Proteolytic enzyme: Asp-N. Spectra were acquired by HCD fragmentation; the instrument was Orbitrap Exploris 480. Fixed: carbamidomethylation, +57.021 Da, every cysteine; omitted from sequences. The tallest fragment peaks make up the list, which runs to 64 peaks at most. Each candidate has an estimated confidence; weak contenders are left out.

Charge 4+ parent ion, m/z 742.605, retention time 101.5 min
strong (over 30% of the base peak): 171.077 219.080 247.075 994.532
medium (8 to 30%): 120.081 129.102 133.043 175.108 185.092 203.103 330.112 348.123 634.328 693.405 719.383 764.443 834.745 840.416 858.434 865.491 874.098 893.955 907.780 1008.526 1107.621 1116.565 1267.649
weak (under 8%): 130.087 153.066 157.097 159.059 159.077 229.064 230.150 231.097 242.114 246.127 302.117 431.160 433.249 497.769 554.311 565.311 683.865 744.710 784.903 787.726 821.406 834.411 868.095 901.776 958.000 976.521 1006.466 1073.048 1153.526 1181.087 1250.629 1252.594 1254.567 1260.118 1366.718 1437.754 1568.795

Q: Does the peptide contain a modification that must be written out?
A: No modifications to list.

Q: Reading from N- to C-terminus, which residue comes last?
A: Residue: leucine or isoleucine (L/I).

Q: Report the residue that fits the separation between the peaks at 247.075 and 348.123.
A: The separation is 101.048, consistent with threonine (T) at residue mass 101.048.

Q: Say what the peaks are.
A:
| m/z | ion |
|---|---|
| 565.311 | y4 |
| 693.405 | y5 |
| 764.443 | y6 |
| 865.491 | y7 |
| 433.249 | y7 2+ |
| 994.532 | y8 |
| 497.769 | y8 2+ |
| 1107.621 | y9 |
| 554.311 | y9 2+ |
| 1267.649 | y10 |
| 634.328 | y10 2+ |
| 1366.718 | y11 |
| 683.865 | y11 2+ |
| 1437.754 | y12 |
| 719.383 | y12 2+ |
| 1568.795 | y13 |
| 784.903 | y13 2+ |
| 858.434 | y14 2+ |
| 893.955 | y15 2+ |
| 958.000 | y16 2+ |
| 1008.526 | y17 2+ |
| 1073.048 | y18 2+ |
| 1116.565 | y19 2+ |
| 744.710 | y19 3+ |
| 1181.087 | y20 2+ |
| 787.726 | y20 3+ |
| 821.406 | y21 3+ |
| 1260.118 | y22 2+ |
| 840.416 | y22 3+ |
| 874.098 | y23 3+ |
| 907.780 | y24 3+ |
| 247.075 | b2 |
| 348.123 | b3 |
| 976.521 | y8-H2O |
| 1250.629 | y10-NH3 |
| 229.064 | b2-H2O |
| 330.112 | b3-H2O |
| 431.160 | b4-H2O |
| 219.080 | a2 |
| 159.077 | internal TG |
| 175.108 | internal TT-CO |
| 185.092 | internal TT-H2O |
| 203.103 | internal TT |
| 230.150 | internal TK |
| 231.097 | internal TE |
| 120.081 | F immonium |
| 133.043 | C(cam) immonium |

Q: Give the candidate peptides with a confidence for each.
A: DMTTGTESETKAFMAVCIETAKRYNL
Assignment confidence: high
Lower-ranked matches: none found

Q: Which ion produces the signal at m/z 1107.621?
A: The ion y9 gives the peak at m/z 1107.621; it corresponds to the last 9 residues (IETAKRYNL), charge 1+.

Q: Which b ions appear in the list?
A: b2 and b3.